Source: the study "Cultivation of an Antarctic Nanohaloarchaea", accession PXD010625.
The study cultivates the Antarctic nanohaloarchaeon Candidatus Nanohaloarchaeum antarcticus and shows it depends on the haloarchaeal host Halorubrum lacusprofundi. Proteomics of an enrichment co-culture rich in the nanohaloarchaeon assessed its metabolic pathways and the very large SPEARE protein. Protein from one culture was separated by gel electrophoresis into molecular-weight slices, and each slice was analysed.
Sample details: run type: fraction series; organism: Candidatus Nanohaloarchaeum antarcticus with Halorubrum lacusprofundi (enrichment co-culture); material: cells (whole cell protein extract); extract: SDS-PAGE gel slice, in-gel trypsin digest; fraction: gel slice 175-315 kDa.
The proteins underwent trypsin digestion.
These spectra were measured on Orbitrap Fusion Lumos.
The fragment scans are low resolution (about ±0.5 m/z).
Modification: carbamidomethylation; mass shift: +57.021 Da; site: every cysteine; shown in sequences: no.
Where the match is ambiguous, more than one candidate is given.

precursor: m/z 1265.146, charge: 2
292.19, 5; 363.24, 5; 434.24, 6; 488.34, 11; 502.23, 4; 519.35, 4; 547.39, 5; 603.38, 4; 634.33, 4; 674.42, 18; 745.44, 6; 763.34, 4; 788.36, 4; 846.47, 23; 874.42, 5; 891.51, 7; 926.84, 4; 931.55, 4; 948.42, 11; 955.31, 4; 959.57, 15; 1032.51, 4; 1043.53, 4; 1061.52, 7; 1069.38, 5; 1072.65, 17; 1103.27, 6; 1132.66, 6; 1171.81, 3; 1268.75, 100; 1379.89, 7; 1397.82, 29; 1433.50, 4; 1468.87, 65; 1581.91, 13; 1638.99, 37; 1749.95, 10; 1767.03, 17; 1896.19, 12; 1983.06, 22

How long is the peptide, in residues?
Residues: 24.

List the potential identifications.
AAYQLSEQGIAEPVLLGDADEIAR
Conf.: 0.99
Other contenders: n/a

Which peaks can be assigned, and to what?
y12+ 1268.75; y14+ 1468.87; y16+ 1638.99; y13+ 1397.82; y8+ 846.47; y19+ 1983.06; y6+ 674.42; y17+ 1767.03; y10+ 1072.65; y9+ 959.57; y15+ 1581.91; y18+ 1896.19; y4+ 488.34; b9+ 948.42; y17-NH3+ 1749.95; y13-H2O+ 1379.89; b10+ 1061.52; b8+ 891.51; b7-H2O+ 745.44; b4+ 434.24; b11+ 1132.66; b5+ 547.39; b8-NH3+ 874.42; y5+ 603.38; a5+ 519.35; b7+ 763.34; b10-H2O+ 1043.53; b9-NH3+ 931.55; b6+ 634.33; y11+ 1171.81